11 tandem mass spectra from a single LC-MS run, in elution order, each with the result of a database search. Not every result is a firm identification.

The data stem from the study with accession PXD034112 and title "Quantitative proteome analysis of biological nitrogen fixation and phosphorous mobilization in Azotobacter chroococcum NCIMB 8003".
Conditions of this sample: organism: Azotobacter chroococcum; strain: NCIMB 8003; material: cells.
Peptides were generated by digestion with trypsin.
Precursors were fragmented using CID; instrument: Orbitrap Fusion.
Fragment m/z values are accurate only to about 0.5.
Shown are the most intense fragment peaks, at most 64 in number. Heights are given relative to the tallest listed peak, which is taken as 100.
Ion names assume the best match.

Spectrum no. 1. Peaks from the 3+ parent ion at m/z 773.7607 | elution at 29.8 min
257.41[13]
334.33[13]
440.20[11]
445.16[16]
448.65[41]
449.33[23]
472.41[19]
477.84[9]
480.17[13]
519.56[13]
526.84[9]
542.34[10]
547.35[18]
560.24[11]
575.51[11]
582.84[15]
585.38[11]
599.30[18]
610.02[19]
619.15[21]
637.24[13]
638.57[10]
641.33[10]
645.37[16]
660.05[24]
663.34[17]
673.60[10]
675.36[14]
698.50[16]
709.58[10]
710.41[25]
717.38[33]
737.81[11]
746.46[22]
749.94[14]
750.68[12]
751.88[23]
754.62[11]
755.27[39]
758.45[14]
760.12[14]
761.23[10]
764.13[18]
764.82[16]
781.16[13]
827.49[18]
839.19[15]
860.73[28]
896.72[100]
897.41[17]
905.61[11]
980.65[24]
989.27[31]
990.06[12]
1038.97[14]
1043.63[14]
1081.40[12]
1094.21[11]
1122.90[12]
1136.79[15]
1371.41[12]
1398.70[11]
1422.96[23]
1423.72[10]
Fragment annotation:
ion	m/z
y8^2+	448.65
b6	599.30
b12-18^2+	610.02
b12^2+	619.15
y12^2+	641.33
y18^3+	660.05
b7	698.50
y14^2+	746.46
y21^3+	754.62
b8	827.49
y16^2+	860.73
y8	896.72
y18^2+	989.27
y19^2+	1038.97
b14	1422.96
Peptide candidates:
1. GGKVQEVEPNVVADPPKKPDSK picked at isotope +1	55%
2. GGKVQEVEPN(deam)VVADPPKKPDSK	10%

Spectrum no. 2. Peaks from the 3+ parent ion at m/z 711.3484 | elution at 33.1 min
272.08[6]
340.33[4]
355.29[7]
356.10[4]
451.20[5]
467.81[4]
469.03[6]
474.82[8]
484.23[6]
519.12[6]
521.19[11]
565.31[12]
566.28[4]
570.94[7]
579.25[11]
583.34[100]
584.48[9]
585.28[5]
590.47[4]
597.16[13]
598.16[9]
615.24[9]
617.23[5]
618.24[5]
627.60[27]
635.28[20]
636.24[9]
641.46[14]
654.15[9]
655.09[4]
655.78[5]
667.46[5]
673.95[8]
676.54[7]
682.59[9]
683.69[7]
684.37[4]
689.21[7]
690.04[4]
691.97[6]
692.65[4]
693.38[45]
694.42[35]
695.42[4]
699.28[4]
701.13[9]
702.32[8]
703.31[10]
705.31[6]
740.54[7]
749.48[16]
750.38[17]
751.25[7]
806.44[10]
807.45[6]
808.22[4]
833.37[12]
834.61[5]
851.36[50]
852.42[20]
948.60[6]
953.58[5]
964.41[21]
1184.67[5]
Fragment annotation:
ion	m/z
b9^2+	474.82
b5	519.12
y5	521.19
y6-18	617.23
y6-17	618.24
y6	635.28
y6 13C	636.24
b12^2+	641.46
b13^2+	691.97
b14^2+	749.48
y7	750.38
y7 13C	751.25
b15^2+	806.44
b8	833.37
y8	851.36
y8 13C	852.42
y9	964.41
Peptide candidates:
1. SGAFRADKDGYITN(deam)NTGTSR	98%
Formula: C88H138N28O34; Theoretical neutral mass: 2130.9930 Da; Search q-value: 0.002

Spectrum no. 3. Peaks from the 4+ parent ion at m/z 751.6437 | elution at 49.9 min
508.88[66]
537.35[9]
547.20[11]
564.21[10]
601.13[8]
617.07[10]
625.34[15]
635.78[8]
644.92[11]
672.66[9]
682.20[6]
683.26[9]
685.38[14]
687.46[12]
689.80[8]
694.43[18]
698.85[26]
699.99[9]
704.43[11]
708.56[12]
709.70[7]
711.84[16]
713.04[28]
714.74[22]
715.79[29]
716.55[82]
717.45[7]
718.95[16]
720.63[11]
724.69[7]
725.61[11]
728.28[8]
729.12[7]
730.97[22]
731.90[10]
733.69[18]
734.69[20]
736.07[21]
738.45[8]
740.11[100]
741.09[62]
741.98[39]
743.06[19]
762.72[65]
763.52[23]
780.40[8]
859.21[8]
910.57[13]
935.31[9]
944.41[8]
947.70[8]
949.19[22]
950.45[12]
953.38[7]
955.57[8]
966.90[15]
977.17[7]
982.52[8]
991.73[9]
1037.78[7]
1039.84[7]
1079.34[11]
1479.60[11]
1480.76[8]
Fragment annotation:
ion	m/z
y14^3+	508.88
y15^3+	547.20
y6	728.28
b12^2+	740.11
y14^2+	762.72
y8-18 or b24^3+	910.57
b8	935.31
b18^2+	1037.78
b12	1479.60
b12 13C	1480.76
Peptide candidates:
1. SAIEHEMHHYEDPRAASIEALKIVQK picked at isotope +1	65%

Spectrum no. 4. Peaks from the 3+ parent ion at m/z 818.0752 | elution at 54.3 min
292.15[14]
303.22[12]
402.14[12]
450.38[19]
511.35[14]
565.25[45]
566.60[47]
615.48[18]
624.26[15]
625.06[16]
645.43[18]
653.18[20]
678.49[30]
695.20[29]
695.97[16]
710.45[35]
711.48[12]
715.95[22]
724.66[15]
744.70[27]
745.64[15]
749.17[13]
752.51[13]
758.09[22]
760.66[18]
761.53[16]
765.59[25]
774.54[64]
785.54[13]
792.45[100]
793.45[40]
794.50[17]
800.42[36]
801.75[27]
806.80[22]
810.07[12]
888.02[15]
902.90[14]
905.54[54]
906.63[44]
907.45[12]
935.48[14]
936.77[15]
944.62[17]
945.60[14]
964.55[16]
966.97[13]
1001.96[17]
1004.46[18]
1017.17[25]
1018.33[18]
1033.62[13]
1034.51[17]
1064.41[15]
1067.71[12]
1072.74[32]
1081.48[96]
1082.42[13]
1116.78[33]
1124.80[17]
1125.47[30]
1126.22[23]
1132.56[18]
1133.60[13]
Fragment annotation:
ion	m/z
b2	292.15
y3	303.22
b3-18	402.14
y4	450.38
y5	565.25
b10-18^2+	615.48
b10^2+	624.26
b11^2+	653.18
y6	678.49
b12^2+	710.45
y14^2+	760.66
b13^2+	774.54
y7	792.45
y7 13C	793.45
b15^2+	888.02
y16^2+	902.90
y8	905.54
b16^2+	944.62
b17^2+	1001.96
b8	1004.46
y18^2+	1017.17
y9	1033.62
y19^2+	1081.48
b19^2+	1125.47
b9	1132.56
b9 13C	1133.60
Peptide candidates:
1. YQQVEREAQN(deam)GDQLNIDFVGK	90%
Formula: C105H162N30O38; Theoretical neutral mass: 2451.1666 Da; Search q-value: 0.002

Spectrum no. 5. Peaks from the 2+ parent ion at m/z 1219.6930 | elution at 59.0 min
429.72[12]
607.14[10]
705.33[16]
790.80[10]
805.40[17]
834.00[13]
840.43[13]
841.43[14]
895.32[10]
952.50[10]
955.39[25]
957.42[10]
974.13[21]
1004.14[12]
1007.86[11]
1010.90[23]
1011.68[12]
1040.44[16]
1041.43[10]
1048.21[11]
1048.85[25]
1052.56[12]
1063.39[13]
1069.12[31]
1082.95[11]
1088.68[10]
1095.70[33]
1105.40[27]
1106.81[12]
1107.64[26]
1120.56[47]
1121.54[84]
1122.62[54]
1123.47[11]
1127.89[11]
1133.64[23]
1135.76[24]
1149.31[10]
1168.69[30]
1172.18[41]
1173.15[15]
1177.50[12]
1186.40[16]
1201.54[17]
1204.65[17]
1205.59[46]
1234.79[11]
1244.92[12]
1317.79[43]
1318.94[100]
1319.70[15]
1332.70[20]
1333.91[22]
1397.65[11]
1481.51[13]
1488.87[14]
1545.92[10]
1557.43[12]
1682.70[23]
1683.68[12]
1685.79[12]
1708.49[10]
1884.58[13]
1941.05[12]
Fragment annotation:
ion	m/z
y8	952.50
y10	1120.56
b12	1204.65
b13	1317.79
y12	1332.70
b14-17	1397.65
y14	1545.92
Peptide candidates:
1. STVLPGTVHNVVIPALEQYSGKK picked at isotope +1	85%
Formula: C110H181N29O33; Theoretical neutral mass: 2436.3377 Da; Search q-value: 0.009

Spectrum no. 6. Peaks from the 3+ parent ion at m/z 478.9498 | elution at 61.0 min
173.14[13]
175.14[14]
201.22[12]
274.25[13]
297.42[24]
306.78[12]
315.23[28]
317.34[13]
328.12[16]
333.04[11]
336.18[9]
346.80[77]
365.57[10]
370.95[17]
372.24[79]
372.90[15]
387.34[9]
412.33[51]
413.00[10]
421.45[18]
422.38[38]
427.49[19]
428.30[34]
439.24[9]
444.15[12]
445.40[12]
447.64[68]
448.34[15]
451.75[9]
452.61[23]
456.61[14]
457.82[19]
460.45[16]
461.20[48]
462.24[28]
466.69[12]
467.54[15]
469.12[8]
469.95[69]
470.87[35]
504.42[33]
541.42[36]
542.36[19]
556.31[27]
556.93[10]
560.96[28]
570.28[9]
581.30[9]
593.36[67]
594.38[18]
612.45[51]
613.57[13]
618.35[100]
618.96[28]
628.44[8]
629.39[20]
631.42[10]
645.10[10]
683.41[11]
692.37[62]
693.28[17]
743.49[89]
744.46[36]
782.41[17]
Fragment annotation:
ion	m/z
b5^2+	297.42
y6^2+	306.78
y3	315.23
b6^2+	346.80
y7^2+	372.24
b7^2+	412.33
y4	428.30
b8^2+	447.64
b9^2+	504.42
y5	541.42
b10^2+	560.96
b5	593.36
b5 13C	594.38
y6	612.45
y6 13C	613.57
b12^2+	645.10
b6	692.37
b6 13C	693.28
y7	743.49
y7 13C	744.46
Peptide candidates:
1. HN(deam)VQLVMAILPAK	75%
2. HNVQ(deam)LVMAILPAK	20%

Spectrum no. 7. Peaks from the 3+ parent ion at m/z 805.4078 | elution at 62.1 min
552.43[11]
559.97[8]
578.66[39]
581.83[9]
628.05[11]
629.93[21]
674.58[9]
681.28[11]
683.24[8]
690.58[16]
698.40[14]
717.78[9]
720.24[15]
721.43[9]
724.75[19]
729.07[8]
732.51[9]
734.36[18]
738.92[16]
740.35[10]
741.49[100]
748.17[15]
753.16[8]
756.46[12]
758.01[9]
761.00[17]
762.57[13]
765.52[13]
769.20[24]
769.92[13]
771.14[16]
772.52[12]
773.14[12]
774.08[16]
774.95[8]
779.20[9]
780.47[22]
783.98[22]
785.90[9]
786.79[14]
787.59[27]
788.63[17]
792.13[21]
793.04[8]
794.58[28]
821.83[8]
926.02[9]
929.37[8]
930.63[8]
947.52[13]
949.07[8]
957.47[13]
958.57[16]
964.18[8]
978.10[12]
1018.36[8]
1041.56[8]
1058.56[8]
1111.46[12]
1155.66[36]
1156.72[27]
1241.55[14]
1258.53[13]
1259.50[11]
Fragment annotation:
ion	m/z
y4	552.43
y9^2+	578.66
y10^2+	628.05
b11^2+	629.93
y5	681.28
b13^2+	729.07
y6	794.58
b8-18	929.37
b8	947.52
y7	957.47
y8-17	1041.56
y8	1058.56
y9	1155.66
y9 13C	1156.72
b11	1258.53
b11 13C	1259.50
Peptide candidates:
1. WTKSPEM(ox)APDVPTYIELTYR picked at isotope +1	90%
2. W(ox)TKSPEMAPDVPTYIELTYR picked at isotope +1	5%
Formula: C110H165N25O34S; Theoretical neutral mass: 2412.1671 Da; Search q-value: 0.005

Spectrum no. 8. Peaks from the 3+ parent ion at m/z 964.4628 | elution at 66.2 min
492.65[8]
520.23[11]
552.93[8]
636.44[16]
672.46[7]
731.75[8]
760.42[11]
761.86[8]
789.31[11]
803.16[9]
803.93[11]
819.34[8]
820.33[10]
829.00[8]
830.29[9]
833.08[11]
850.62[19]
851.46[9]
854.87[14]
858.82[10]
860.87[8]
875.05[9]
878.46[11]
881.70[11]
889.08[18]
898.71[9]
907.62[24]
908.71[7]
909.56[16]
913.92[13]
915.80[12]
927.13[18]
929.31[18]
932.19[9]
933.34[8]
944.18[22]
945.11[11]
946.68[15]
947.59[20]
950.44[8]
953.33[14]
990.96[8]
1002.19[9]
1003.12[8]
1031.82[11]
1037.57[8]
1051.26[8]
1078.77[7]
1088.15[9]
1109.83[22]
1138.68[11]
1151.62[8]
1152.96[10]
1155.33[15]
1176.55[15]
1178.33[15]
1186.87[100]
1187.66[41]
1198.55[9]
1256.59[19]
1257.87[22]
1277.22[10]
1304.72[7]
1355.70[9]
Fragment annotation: none
Peptide candidates: no confident match

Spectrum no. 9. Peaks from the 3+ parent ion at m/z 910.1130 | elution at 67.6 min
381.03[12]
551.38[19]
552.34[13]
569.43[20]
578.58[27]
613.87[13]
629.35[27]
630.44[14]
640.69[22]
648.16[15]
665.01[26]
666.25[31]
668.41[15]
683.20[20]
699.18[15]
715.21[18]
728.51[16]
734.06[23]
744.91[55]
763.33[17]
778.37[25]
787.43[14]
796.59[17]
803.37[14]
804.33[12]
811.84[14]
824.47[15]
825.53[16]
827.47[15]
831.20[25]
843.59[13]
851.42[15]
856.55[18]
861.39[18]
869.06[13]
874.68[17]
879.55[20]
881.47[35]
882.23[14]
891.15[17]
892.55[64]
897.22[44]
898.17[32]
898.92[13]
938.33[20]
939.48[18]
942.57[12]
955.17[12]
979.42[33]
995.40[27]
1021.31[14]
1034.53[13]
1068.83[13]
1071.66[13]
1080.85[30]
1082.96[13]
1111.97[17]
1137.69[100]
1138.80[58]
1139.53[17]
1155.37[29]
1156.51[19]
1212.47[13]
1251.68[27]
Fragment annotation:
ion	m/z
b5-18	551.38
b5	569.43
y12^2+	613.87
y5	666.25
b15^2+	787.43
y7	824.47
y16^2+	831.20
y8	881.47
y9	938.33
y10	995.40
y21^2+	1080.85
b22^2+	1111.97
y11	1155.37
y11 13C	1156.51
y24^2+	1251.68
Peptide candidates:
1. LLQTLATNNVFLSSAC(cam)GGGGTC(cam)AQC(cam)K	85%
Formula: C112H186N34O39S3; Theoretical neutral mass: 2727.2779 Da

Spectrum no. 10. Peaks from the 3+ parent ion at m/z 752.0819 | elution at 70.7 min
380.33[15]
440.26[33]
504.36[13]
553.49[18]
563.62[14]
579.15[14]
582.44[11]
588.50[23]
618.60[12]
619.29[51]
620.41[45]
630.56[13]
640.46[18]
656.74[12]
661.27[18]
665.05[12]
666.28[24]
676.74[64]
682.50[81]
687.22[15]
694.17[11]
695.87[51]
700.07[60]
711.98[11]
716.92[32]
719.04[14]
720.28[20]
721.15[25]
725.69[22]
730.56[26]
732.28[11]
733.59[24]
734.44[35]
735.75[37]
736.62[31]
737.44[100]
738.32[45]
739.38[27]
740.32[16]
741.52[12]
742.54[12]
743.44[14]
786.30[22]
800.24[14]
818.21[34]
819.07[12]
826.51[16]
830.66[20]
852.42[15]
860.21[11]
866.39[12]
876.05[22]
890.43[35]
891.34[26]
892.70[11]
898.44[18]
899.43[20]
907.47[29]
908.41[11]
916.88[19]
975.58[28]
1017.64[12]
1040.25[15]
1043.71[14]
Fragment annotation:
ion	m/z
y4	440.26
y5	553.49
b10^2+	588.50
b5	619.29
y6	666.28
y12^2+	682.50
y7	737.44
y7 13C	738.32
y15^2+	818.21
y8	852.42
b8	890.43
b16^2+	907.47
y18^2+	975.58
b19^2+	1040.25
Peptide candidates:
1. FRAEDAAEERILDALLPPAR picked at isotope +1	99%
Formula: C99H161N29O31; Theoretical neutral mass: 2252.1913 Da; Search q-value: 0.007

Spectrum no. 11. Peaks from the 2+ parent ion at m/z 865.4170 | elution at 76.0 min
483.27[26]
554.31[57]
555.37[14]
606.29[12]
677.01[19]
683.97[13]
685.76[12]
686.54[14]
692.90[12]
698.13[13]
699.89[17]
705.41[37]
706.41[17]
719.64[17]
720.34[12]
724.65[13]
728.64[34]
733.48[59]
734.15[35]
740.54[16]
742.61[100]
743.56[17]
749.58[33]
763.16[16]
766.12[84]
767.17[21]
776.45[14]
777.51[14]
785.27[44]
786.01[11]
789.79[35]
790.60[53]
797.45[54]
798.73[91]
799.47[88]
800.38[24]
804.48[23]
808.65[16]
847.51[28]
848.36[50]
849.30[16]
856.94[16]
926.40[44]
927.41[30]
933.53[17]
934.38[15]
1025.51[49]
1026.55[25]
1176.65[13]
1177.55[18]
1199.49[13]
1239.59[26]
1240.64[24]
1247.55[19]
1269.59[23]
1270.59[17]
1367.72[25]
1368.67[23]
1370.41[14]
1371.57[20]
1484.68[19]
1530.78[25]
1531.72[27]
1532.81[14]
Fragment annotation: none
Peptide candidates: unassigned